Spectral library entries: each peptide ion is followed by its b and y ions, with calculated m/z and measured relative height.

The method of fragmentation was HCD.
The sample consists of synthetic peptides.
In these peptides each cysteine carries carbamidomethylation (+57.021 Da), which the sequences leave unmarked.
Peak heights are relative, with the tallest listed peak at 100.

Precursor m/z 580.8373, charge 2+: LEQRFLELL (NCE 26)
132.10 <15> y1,
243.13 <14> b2,
245.19 <26> y2,
374.23 <3> y3,
394.23 <3> b6^2,
458.75 <30> b7^2,
515.29 <12> b8^2,
527.29 <3> b4,
674.36 <10> b5,
787.45 <22> b6,
790.48 <3> y6,
916.49 <100> b7,
918.54 <17> y7,
1029.57 <32> b8,
1047.58 <5> y8

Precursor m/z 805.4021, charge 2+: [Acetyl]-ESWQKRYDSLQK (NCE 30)
147.11 <85> y1,
275.17 <75> y2,
388.26 <20> y3,
475.29 <79> y4,
568.26 <30> b8^2,
668.32 <29> b10^2,
676.36 <35> y10^2,
719.88 <84> y11^2,
732.35 <97> b11^2,
857.43 <35> b6,
909.48 <23> y7,
1037.57 <34> y8,
1135.52 <100> b8,
1165.63 <37> y9,
1335.63 <87> b10

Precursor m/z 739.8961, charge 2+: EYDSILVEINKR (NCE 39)
175.12 <100> y1,
293.11 <10> b2,
303.21 <9> y2,
408.14 <9> b3,
417.26 <12> y3,
495.17 <4> b4,
530.34 <28> y4,
659.38 <39> y5,
758.45 <62> y6,
871.54 <79> y7,
984.62 <13> y8,
1062.54 <5> b9,
1071.65 <19> y9,
1186.68 <17> y10

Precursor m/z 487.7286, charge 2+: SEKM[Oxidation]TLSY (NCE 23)
182.08 <74> y1,
217.08 <17> b2,
269.11 <100> y2,
345.18 <3> b3,
353.68 <5> b6^2,
382.20 <3> y3,
397.19 <25> b7^2,
444.21 <1> y7^2,
483.24 <2> y4,
492.21 <3> b4,
593.26 <14> b5,
630.28 <2> y5,
706.34 <70> b6,
758.38 <37> y6,
793.38 <47> b7